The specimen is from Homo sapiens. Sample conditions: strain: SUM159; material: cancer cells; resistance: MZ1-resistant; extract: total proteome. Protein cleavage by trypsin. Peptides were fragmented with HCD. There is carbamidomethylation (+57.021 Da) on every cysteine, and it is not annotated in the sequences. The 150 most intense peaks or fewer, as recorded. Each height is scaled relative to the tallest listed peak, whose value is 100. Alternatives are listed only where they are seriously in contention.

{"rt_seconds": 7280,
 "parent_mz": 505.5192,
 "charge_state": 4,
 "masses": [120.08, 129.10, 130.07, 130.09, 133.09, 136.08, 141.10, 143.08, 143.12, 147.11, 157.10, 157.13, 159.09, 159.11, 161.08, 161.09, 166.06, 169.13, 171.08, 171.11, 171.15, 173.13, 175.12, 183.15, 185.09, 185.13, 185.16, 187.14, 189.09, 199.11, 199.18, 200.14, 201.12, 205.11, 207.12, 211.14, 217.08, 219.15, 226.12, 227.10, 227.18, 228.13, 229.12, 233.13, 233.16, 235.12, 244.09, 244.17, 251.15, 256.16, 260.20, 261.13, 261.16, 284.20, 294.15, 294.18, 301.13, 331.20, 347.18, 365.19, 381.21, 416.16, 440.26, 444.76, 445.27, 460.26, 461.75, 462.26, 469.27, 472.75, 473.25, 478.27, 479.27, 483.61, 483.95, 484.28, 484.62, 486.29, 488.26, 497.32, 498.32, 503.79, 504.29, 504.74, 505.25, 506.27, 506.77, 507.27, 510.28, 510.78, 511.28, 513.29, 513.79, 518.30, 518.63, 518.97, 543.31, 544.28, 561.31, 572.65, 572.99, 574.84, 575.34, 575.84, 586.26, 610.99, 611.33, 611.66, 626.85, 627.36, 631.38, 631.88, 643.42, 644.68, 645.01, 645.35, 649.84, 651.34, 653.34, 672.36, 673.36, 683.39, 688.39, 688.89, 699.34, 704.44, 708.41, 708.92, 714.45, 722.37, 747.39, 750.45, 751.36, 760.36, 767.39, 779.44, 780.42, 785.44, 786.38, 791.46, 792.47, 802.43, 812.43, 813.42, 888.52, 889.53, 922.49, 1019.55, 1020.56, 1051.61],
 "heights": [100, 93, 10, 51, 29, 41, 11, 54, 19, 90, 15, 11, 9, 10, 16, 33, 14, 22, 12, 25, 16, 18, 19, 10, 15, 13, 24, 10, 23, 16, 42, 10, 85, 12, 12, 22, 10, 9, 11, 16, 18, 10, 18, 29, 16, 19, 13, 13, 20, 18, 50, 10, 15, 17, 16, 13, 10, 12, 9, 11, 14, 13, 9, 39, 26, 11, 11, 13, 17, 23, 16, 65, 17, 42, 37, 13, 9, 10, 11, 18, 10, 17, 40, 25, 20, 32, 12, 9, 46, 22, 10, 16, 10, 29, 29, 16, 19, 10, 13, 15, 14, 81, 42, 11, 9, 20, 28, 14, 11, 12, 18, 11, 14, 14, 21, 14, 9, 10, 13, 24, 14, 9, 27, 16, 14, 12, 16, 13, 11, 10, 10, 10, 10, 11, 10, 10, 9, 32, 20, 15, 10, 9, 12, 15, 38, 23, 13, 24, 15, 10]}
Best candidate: STDYHGLLLPHIEGPEIK, 99%
PTMs: none | Molecular formula: C92H143N23O28 | Calculated monoisotopic mass: 2018.0473 Da | Matched intensity: 31% | Organism: Homo sapiens | Observed mass: 2018.048 Da | Residues whose order the peaks leave open: G6-L9
Marked peaks: 129.10 y1-H2O, 130.09 y1-NH3, 136.08 imm. Y, 147.11 y1, 161.09 a2, 171.08 b2-H2O, 189.09 b2, 260.20 y2, 284.20 int. GLL, 416.16 int. DYH, 461.75 y8^2, 469.27 y4-NH3, 486.29 y4, 510.28 y9^2, 510.78 y9^2 M+1, 511.28 y9^2 M+2, 518.30 y14^3, 518.63 y14^3 M+1, 518.97 y14^3 M+2, 543.31 y5, 544.28 b15^3, 572.65 y15^3, 572.99 y15^3 M+1, 610.99 y16^3, 611.33 y16^3 M+1, 611.66 y16^3 M+2, 644.68 y17^3, 645.01 y17^3 M+1, 645.35 y17^3 M+2, 672.36 y6, 673.36 y6 M+1, 708.41 y13^2, 708.92 y13^2 M+1, 767.39 b14^2, 785.44 y7, 922.49 y8, 1019.55 y9, 1020.56 y9 M+1
Likely also present: M(+15.99)LNIHPSLLPSFK, charge 3, m/z 504.95; its peaks: 261.13 b2, 294.18 y2, 381.21 y3, 478.27 y4, 722.37 b6, 791.46 y7, 888.52 y8